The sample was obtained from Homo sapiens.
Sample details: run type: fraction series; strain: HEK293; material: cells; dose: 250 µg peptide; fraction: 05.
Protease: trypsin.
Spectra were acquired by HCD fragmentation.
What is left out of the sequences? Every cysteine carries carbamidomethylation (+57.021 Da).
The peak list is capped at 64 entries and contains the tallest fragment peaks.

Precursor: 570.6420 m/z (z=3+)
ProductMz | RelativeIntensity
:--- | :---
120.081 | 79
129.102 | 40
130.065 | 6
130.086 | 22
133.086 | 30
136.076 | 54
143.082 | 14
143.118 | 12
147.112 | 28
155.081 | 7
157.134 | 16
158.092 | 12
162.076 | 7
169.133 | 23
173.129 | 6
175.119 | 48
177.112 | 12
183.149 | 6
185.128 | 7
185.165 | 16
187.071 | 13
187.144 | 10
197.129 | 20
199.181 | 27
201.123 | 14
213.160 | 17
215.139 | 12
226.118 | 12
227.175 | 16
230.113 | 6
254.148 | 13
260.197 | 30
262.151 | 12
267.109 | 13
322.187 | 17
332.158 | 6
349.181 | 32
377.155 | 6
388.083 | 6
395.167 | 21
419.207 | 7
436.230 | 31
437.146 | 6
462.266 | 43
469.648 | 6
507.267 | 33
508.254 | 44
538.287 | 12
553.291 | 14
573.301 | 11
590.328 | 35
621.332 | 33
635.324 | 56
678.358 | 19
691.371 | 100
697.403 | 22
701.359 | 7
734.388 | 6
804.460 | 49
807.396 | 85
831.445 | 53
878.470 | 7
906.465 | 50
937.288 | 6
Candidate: HQ[Deamidated]QLLGEVLTQLSSR
Reliability: almost certain, 98%
Other contenders: none in contention
Mods: deamidation on Q2
Molecular formula: C73H124N22O25
Error: -3.9 ppm
Explained intensity: 53%
Cleavages seen: 13 of 14
Organism: Homo sapiens
Fragment matches:
158.092  y1-NH3
173.129  internal-LS-CO
175.119  y1
185.165  internal-VL-CO
187.071  internal-GE
187.144  internal-LT-CO
197.129  internal-LT-H2O
199.181  internal-LL-CO
201.123  internal-LS
213.160  internal-VL
215.139  internal-LT
227.175  internal-LL
230.113  internal-TQ
262.151  y2
267.109  b2
332.158  y3-NH3
349.181  y3
377.155  b3-H2O
395.167  b3
462.266  y4
508.254  b4
573.301  y5-NH3
590.328  y5
621.332  b5
678.358  b6
691.371  y6
804.460  y7
807.396  b7
878.470  a8
906.465  b8